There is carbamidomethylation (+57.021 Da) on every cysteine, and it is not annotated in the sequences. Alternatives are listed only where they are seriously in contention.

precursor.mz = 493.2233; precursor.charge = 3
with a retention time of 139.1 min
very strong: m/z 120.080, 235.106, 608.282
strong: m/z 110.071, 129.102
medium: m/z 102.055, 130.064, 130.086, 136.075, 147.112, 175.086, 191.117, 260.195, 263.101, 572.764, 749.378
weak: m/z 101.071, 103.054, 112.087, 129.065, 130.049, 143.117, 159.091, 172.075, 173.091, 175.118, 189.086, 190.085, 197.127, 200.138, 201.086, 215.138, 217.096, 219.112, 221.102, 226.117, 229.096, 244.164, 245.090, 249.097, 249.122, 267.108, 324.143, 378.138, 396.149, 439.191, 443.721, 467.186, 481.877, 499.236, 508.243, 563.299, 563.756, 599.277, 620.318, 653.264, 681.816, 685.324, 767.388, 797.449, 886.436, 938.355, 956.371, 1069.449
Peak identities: 147.11: y(1) +K, 260.20: y(2) +I, 563.30: y(5) +SSE, 749.38: y(6) +W, 886.44: y(7) +H, 443.72: y(7)++, 508.24: y(8)++ +E, 572.76: y(9)++ +E, 608.28: y(10)++ +A, 681.82: y(11)++ +F, 263.10: b(2) +DF, 129.10: y(1)-H2O, 130.09: y(1)-NH3, 499.24: y(8)-H2O++, 563.76: y(9)-H2O++, 599.28: y(10)-H2O++, 245.09: b(2)-H2O, 235.11: a(2), 173.09: int. AE-CO, 191.12: int. FA-CO, 201.09: int. AE, 219.11: int. FA, 249.10: int. EH-H2O, 267.11: int. EH, 324.14: int. HW, 378.14: int. EEH-H2O, 396.15: int. EEH, 467.19: int. AEEH, 102.06: imm. E, 110.07: imm. H, 120.08: imm. F, 159.09: imm. W
Hits: {"DFAEEHWSSEIK": "very strong"}
Mods: none
Backbone bonds with an ion: 9 of 11
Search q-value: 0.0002
Stretches of unproven order: S8-E10

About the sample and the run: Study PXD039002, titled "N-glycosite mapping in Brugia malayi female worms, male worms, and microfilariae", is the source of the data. Source organism: Brugia malayi. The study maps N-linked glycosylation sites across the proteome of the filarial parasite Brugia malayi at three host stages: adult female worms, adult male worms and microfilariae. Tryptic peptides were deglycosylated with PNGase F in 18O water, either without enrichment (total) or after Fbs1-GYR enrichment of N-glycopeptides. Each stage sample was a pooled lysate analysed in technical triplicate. Conditions of this sample: material: whole worms; time: adult male; treatment: PNGase F deglycosylation in 18O water; extract: total tryptic peptides (no enrichment). Proteins were proteolysed with trypsin. Instrument = Q Exactive.